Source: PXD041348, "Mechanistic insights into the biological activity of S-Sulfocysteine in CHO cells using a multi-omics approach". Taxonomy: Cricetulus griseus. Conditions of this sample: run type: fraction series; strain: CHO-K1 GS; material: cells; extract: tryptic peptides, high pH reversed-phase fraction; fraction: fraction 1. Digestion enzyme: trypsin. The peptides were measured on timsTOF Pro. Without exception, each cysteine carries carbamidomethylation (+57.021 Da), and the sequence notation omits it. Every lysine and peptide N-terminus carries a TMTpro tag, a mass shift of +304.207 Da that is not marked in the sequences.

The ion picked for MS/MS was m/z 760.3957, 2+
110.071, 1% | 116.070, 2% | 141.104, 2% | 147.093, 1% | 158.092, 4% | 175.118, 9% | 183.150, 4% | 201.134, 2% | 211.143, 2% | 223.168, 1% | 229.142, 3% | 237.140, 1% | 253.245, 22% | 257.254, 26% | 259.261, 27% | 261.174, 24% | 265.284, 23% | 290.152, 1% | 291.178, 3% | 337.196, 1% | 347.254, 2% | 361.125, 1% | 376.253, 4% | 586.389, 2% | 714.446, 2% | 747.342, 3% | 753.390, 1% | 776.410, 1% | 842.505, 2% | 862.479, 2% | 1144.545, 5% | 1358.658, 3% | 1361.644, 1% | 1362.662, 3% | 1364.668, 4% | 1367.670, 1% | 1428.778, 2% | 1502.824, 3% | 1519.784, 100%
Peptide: APLQQCVEDR
ID confidence: highly likely
Close rivals: none
Formula: C57[13C]7H107N17[15N]2O21S | Calculated monoisotopic mass: 1518.7785 Da | Precursor mass error: -1.1 ppm | Explained intensity: 42% | Bond coverage: 5 of 9 | Protein: Condensin complex subunit 2 (Ncaph, A0A9J7JTW2) | Residues: 298-307 | Protein's organism: Cricetulus griseus | Order taken from the database: P2-L3, C6-D9
Annotation: 175.118 is y1; 1144.545 is y9; 376.253 is b1; 586.389 is b3; 714.446 is b4; 842.505 is b5; 158.092 is y1-NH3; 1519.784 is prec